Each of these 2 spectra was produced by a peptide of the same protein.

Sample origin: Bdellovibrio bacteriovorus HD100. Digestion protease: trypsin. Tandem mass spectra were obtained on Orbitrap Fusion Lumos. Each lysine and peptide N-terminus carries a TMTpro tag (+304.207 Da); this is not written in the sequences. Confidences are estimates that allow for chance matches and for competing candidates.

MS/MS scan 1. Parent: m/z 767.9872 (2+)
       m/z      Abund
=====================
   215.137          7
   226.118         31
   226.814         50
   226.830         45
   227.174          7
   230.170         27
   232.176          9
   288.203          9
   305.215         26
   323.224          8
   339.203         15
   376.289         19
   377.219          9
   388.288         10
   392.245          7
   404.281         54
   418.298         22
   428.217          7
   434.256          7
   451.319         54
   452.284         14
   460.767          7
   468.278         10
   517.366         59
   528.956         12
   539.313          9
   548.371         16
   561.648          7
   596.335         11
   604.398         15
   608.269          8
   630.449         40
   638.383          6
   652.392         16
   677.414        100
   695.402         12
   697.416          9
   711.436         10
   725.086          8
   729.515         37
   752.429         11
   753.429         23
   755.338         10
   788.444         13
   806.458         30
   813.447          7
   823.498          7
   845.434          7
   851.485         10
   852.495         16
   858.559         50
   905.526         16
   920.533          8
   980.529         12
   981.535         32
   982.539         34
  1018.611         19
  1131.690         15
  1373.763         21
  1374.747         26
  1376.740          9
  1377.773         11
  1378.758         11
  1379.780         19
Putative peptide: VLLVEPEK
Confidence: highly likely, 90%
Not ruled out: VIIVEPEK, less likely, 10%
Mass alone cannot separate the I and L versions.
Peak identities (best match): 227.174 int LL, 305.215 intact tag, 376.289 a1, 404.281 b1, 451.319 y1, 517.366 b2, 630.449 b3, 677.414 y3, 729.515 b4, 788.444 y4-18, 806.458 y4, 858.559 b5, 905.526 y5, 1018.611 y6, 1131.690 y7

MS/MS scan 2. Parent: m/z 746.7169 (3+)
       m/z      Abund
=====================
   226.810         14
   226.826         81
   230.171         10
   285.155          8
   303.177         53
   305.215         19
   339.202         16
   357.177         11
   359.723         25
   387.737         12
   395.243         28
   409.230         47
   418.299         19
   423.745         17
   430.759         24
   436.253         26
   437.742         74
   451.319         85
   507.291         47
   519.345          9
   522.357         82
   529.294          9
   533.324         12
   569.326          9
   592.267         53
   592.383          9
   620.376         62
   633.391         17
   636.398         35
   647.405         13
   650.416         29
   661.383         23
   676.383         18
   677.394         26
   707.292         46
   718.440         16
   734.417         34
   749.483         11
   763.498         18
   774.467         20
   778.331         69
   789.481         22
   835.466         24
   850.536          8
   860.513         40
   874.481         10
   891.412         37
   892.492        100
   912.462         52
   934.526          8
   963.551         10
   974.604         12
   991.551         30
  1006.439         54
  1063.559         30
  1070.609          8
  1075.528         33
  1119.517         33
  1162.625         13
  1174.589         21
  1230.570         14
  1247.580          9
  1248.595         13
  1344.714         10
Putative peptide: MALGGTGVQLDIADSSDGAR
Confidence: almost certain, 99%
Not ruled out: -
Peak identities: 285.155 int GVQ, 303.177 y3, 305.215 intact tag, 357.177 int QLD, 436.253 b1, 507.291 b2, 592.267 y6, 592.383 a3, 620.376 b3, 677.394 b4, 707.292 y7, 734.417 b5, 778.331 y8, 835.466 b6, 874.481 b7-18, 891.412 y9, 892.492 b7, 991.551 b8, 1006.439 y10, 1119.517 y11, 1247.580 y12

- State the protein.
  Cyclic nucleotide-binding domain-containing protein (Bd3374, Q6MI06).

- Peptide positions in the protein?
  VLLVEPEK (170-177), MALGGTGVQLDIADSSDGAR (185-204).

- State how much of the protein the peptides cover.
  Coverage 6% (28/475 residues).